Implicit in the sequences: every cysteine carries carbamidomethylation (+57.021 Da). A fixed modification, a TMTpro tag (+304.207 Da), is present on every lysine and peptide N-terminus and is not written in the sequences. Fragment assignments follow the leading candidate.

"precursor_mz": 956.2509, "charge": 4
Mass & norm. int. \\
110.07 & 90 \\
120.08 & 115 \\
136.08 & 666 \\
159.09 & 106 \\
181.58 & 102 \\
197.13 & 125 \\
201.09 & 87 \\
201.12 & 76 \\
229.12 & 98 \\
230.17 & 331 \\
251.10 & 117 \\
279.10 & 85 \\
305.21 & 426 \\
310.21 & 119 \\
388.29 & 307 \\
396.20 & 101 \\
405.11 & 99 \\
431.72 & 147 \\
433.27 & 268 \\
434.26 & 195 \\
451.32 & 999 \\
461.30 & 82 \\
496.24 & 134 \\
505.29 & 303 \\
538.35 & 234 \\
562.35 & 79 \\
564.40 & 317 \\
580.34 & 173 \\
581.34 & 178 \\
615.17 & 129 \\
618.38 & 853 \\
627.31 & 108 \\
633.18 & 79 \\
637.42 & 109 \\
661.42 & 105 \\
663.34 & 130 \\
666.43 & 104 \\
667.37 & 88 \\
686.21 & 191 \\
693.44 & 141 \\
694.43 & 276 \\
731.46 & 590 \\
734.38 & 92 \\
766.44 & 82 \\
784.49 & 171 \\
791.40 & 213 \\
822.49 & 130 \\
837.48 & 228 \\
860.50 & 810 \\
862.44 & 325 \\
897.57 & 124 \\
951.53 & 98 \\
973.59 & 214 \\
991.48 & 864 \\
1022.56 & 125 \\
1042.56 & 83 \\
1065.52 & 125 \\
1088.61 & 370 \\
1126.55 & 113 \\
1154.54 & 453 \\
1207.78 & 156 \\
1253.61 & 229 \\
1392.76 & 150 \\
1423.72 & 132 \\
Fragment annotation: 451.32 = y1 +K | 564.40 = y2 +I | 693.44 = y3 +E | 822.49 = y4 +E | 951.53 = y5 +E | 1022.56 = y6 +A | 434.26 = b1 +E | 505.29 = b2 +A | 618.38 = b3 +L | 731.46 = b4 +I | 860.50 = b5 +E | 973.59 = b6 +I | 1088.61 = b7 +D | 1423.72 = b10 +YGD | 201.09 = AE internal | 201.12 = ID-CO internal | 229.12 = ID internal | 251.10 = DY-CO internal | 279.10 = DY internal | 405.11 = CED internal | 661.42 = DLK internal | 136.08 = immonium Y | 305.21 = intact tag
First choice: EALIEIDYGDLCEDLKDAQAEEEIK (confident, 99%)
Precursor error: -0.1 ppm; Share of listed intensity explained: 49%; Backbone bonds with an ion: 14 of 24; From protein: Structural maintenance of chromosomes protein 1A (Smc1a, Q9CU62); Position in protein: 976-1000; Species: Mus musculus; Measured neutral mass: 3820.974 Da

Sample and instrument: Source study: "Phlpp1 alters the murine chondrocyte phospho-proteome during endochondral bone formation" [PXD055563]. The specimen is from Mus musculus. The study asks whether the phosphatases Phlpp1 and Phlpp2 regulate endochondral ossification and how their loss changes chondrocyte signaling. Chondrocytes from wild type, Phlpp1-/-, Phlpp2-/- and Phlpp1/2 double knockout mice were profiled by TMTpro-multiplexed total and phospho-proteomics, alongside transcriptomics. The proteins underwent trypsin digestion. Acquired on Orbitrap Fusion Lumos.